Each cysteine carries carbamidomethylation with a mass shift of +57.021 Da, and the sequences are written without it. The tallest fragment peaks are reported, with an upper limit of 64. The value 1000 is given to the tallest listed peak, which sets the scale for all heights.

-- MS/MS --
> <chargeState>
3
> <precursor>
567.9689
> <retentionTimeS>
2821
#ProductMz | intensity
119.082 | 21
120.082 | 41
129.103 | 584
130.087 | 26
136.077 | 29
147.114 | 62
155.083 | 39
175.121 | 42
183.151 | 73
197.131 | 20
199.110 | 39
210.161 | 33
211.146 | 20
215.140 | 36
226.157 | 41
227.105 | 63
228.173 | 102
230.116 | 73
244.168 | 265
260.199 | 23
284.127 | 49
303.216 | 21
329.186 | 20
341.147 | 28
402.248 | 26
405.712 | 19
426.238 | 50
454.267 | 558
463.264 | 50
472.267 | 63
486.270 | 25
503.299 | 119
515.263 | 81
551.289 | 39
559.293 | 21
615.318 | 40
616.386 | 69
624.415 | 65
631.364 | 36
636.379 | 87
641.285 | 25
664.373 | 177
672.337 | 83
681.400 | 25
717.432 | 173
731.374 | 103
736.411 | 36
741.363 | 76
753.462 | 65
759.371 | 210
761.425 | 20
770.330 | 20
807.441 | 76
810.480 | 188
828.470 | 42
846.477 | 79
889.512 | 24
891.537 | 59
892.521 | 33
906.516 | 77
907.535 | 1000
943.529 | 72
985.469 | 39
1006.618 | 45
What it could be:
1. RLESEGSPETLTNLR (firm, 99%)
Modified residues: none; Calculated monoisotopic mass: 1700.8693 Da; Share of listed intensity explained: 23%; Bond coverage: 10 of 14; Taxon: Homo sapiens; Observed mass: 1700.885 Da
Matched peaks: y(1) at 175.121 | y(3) at 402.248 | y(4) at 503.299 | y(5) at 616.386 | y(6) at 717.432 | y(7) at 846.477 | y(8) at 943.529 | y(8)++ at 472.267 | b(4) at 486.270 | b(5) at 615.318 | b(6) at 672.337 | b(7) at 759.371 | b(9) at 985.469 | y(7)-H2O at 828.470 | y(8)-H2O++ at 463.264 | b(7)-H2O at 741.363 | a(7) at 731.374 | int(LTN) at 329.186

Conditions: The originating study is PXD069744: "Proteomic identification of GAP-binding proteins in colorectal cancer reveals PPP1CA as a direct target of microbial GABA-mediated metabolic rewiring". The sample derives from Homo sapiens. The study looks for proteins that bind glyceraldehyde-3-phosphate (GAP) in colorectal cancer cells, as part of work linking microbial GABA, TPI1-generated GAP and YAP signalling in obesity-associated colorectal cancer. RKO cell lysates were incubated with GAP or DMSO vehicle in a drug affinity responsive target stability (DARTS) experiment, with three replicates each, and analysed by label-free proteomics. Sample conditions: strain: RKO; material: cell lysate; health: colorectal cancer; treatment: vehicle (DMSO). The enzyme used for digestion was trypsin. MS/MS on Orbitrap Fusion Lumos, fragmentation by HCD.